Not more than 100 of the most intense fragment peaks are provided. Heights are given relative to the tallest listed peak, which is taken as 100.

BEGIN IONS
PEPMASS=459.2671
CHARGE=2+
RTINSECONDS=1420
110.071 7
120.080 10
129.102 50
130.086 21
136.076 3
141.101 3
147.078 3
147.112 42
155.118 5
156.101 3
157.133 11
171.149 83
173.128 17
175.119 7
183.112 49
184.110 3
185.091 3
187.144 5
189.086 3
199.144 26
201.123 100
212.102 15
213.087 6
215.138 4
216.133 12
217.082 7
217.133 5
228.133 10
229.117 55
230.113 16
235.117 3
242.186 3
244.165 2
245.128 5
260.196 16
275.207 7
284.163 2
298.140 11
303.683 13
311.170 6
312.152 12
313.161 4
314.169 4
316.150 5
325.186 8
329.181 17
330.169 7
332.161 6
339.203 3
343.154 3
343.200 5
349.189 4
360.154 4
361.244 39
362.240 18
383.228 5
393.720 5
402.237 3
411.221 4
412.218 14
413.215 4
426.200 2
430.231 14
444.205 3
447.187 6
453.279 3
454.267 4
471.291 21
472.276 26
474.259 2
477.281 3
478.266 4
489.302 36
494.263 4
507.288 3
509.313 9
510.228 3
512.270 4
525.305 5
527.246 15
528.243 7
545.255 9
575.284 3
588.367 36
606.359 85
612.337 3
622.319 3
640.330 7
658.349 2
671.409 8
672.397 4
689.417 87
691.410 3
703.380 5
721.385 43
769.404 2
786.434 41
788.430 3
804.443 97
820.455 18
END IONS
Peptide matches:
1) LDTVQTLK (prob. 99%)
Molecular formula: C40H72N10O14 | Mass error: -3.6 ppm | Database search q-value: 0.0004 | From protein: S1 RNA-binding domain-containing protein 1 (SRBD1, Q8N5C6) | Protein positions: 105-112 | Observed mass: 916.520 Da | Residues whose order the peaks leave open: none
Fragment ions: 129.102 (y1-H2O), 130.086 (y1-NH3), 147.112 (y1), 187.144 (int TL-CO), 189.086 (int DT-CO), 201.123 (a2), 212.102 (int QT-H2O), 215.138 (int TL), 217.082 (int DT), 228.133 (int VQ), 229.117 (b2), 230.113 (int QT), 242.186 (y2-H2O), 260.196 (y2), 298.140 (int DTV-H2O), 311.170 (int TVQ-H2O), 312.152 (b3-H2O), 316.150 (int DTV), 325.186 (int QTL-H2O), 329.181 (int TVQ), 343.200 (int QTL), 361.244 (y3), 393.720 (y7-H2O(2+)), 411.221 (b4-H2O), 430.231 (int TVQT), 444.205 (int DTVQ), 471.291 (y4-H2O), 472.276 (y4-NH3), 489.302 (y4), 588.367 (y5), 640.330 (b6-H2O), 671.409 (y6-H2O), 672.397 (y6-NH3), 689.417 (y6), 786.434 (y7-H2O), 804.443 (y7)
Apparently also in the isolation window: VVDPFSKK, 2+, precursor 460.27. Ions: 199.144 (b2), 275.207 (y2), 314.169 (b3), 362.240 (y3), 606.359 (y5), 721.385 (y6), 820.455 (y7)

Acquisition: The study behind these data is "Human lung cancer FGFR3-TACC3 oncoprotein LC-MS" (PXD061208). The material is from Homo sapiens. Cleaved with trypsin. MS2 spectra: HCD, acquired on Orbitrap Exploris 480.